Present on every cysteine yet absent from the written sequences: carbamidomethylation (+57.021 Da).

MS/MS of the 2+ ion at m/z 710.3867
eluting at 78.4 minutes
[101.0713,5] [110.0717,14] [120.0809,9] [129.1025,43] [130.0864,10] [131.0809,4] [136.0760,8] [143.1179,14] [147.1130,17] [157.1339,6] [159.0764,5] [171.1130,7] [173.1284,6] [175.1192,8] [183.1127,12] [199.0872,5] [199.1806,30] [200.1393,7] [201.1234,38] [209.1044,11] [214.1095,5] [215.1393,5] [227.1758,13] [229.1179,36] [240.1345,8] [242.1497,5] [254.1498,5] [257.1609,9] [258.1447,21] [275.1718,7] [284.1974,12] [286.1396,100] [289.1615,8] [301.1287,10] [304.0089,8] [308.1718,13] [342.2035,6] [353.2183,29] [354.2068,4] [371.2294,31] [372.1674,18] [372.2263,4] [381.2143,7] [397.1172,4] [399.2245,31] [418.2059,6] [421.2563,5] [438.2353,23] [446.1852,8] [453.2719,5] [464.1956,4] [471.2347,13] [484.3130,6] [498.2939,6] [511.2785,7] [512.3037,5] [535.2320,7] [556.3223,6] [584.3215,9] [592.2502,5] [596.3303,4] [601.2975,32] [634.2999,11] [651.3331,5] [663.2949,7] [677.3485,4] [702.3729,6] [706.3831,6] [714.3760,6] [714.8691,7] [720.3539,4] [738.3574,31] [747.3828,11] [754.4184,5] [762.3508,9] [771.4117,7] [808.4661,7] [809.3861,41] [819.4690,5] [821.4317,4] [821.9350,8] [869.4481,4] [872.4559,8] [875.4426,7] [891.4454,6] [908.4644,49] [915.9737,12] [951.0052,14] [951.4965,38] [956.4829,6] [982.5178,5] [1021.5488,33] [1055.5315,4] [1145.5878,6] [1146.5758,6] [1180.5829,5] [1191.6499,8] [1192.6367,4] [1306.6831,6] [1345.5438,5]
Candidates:
- LDGLLVAHYYQK (firm)
Mods: none
Calculated monoisotopic mass: 1418.7558 Da
Mass error: +2.1 ppm
Intensity explained: 66%
Cleavages seen: 11 of 11
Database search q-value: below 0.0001
Protein match: Quinolinate synthase (nadA, A0AAI8MME4)
Protein positions: 15-26
Taxon: Helicobacter cinaedi
Ions assigned: 101.0713 (Imm-Q), 110.0717 (Imm-H), 129.1025 (y1-H2O), 130.0864 (y1-NH3), 136.0760 (Imm-Y), 143.1179 (int. GL-CO), 147.1130 (y1), 171.1130 (int. GL), 199.1806 (int. LL-CO), 201.1234 (a2), 209.1044 (int. AH), 227.1758 (int. LL), 229.1179 (b2), 257.1609 (y2-H2O), 258.1447 (a3), 275.1718 (y2), 284.1974 (int. GLL), 286.1396 (b3), 301.1287 (int. HY), 308.1718 (int. VAH), 371.2294 (a4), 372.1674 (int. AHY), 381.2143 (b4-H2O), 399.2245 (b4), 421.2563 (int. LVAH), 438.2353 (y3), 464.1956 (int. HYY), 471.2347 (int. VAHY), 484.3130 (a5), 511.2785 (y8++), 512.3037 (b5), 535.2320 (int. AHYY), 592.2502 (int. HYYQ), 596.3303 (y10++), 601.2975 (y4), 738.3574 (y5), 809.3861 (y6), 819.4690 (b8), 891.4454 (y7-NH3), 908.4644 (y7), 1021.5488 (y8), 1145.5878 (b10), 1191.6499 (y10), 1306.6831 (y11)

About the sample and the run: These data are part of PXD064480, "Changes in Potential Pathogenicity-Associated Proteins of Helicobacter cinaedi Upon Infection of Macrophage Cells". The sample is from Helicobacter cinaedi CCUG 18818 = ATCC BAA-847. Sample details: strain: ATCC BAA-847. Protease for the digest: trypsin. Acquisition instrument: Q Exactive HF.